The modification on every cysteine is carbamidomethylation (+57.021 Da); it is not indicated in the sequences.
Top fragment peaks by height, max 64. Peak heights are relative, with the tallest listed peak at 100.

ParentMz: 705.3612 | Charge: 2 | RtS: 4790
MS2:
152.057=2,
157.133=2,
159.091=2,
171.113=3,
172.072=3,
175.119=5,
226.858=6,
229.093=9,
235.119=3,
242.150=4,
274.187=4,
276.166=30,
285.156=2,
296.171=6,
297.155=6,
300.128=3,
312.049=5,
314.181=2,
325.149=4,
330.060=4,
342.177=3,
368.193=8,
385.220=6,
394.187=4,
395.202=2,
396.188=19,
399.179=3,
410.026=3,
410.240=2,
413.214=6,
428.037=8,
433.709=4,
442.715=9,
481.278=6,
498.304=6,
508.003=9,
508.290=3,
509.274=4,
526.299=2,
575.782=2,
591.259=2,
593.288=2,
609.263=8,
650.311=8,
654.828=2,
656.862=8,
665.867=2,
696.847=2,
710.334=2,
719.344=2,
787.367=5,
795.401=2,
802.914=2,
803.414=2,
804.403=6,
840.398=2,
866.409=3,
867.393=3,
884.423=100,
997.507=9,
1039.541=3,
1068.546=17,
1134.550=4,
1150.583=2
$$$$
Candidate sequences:
  GNGIAIPHGTTDTR [99%]
Molecular formula: C58H96N20O21 | Theoretical neutral mass: 1408.7059 Da | Error: +1.4 ppm | Share of listed intensity explained: 71% | Source protein: Multiphosphoryl transfer protein (fruB, P69812) | Position in protein: 55-68 | Protein's organism: Escherichia coli
Peak assignments: y_1 +R at 175.119, y_2 +T at 276.166, y_5 +TTD at 593.288, y_6 +G at 650.311, y_7 +H at 787.367, y_7++ at 394.187, y_8 +P at 884.423, y_8++ at 442.715, y_9 +I at 997.507, y_10 +A at 1068.546, b_2 +GN at 172.072, b_3 +G at 229.093, b_4 +I at 342.177, b_5 +A at 413.214, b_6 +I at 526.299, b_12 at 1134.550, y_8-H2O at 866.409, y_8-NH3 at 867.393, y_8-H2O++ at 433.709, b_4-NH3 at 325.149, b_5-H2O at 395.202, b_5-NH3 at 396.188, b_6-H2O at 508.290, b_6-NH3 at 509.274, a_4 at 314.181, a_5 at 385.220, a_6 at 498.304, parent-NH3++ at 696.847, internal GI at 171.113, internal PH at 235.119, internal GIA at 242.150, internal NGI at 285.156, internal PHGTTD at 609.263

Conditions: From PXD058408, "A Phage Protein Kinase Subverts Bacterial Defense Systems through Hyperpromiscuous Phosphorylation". The sample analysed here came from Escherichia coli. Sample details: material: cells. Digestion protease: trypsin. Fragment ions were generated by HCD.